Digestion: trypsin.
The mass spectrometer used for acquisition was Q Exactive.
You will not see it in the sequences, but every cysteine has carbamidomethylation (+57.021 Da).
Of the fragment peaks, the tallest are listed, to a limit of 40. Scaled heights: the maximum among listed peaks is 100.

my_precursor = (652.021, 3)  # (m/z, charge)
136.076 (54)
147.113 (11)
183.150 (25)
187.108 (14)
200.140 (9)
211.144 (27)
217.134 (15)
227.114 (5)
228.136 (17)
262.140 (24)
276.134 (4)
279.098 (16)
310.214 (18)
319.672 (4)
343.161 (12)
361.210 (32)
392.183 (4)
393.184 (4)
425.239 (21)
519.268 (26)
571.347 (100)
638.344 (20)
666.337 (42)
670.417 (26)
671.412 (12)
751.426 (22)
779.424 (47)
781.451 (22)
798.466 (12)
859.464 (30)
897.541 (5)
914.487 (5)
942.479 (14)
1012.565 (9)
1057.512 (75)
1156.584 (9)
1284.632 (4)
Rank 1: SRFQFLYDVQVPIVDK
P(correct): 0.99
Modified residues: none
Monoisotopic mass: 1953.0360 Da
Share of listed intensity explained: 90%
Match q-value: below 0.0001
Stretches of unproven order: S1-Q4, P12-I13
Annotated peaks: 136.076 immonium Y | 147.113 y1 | 183.150 int. PI-CO | 200.140 int. VQ-CO | 211.144 int. PI | 227.114 b2-NH3 | 228.136 int. VQ | 262.140 y2 | 276.134 int. FQ | 279.098 int. YD | 310.214 int. VPI | 343.161 int. DVQ | 361.210 y3 | 392.183 int. LYD | 425.239 int. PIVD | 519.268 b4 | 571.347 y5 | 638.344 a5 | 666.337 b5 | 670.417 y6 | 751.426 a6 | 779.424 b6 | 781.451 y7-NH3 | 798.466 y7 | 897.541 y8 | 914.487 a7 | 942.479 b7 | 1012.565 y9 | 1057.512 b8 | 1156.584 b9 | 1284.632 b10